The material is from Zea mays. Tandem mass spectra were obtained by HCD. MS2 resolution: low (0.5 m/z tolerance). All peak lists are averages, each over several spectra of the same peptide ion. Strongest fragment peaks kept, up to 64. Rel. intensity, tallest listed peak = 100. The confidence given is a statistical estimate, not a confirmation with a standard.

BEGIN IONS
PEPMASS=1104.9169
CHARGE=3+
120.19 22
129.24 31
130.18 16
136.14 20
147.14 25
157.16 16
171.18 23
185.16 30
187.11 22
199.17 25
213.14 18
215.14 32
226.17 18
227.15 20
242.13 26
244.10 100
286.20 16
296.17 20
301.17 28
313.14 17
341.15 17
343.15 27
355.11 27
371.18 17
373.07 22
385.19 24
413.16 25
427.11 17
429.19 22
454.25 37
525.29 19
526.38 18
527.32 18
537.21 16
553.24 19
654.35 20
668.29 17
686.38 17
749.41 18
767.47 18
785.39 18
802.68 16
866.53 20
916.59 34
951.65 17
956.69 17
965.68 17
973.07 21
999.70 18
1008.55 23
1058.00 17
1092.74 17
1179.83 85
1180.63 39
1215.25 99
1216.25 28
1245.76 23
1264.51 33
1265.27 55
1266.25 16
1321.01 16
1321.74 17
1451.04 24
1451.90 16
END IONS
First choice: VDVVGTTLVAPSEDTPHPELWLSNLDLAVPK 0.99
Elemental formula: C150H238N36O48; Bonds covered: 13 of 30
Ions assigned: y1 = 147.14; a2 = 187.11; b2 = 215.14; y2-H2O = 226.17; y2 = 244.10; a3 or b6(2+) = 286.20; b3-H2O = 296.17; y3 = 343.15; a4 = 385.19; b4 = 413.16; y5 = 527.32; b6-H2O = 553.24; b7-H2O = 654.35; y13(2+) = 749.41; b8 = 785.39; y15(2+) or b9-H2O = 866.53; y17(2+) = 965.68; b19(2+) = 973.07; y21(2+) = 1179.83; y22(2+) = 1215.25; y23(2+) = 1264.51; y24(2+) = 1321.01; y27(2+) = 1451.04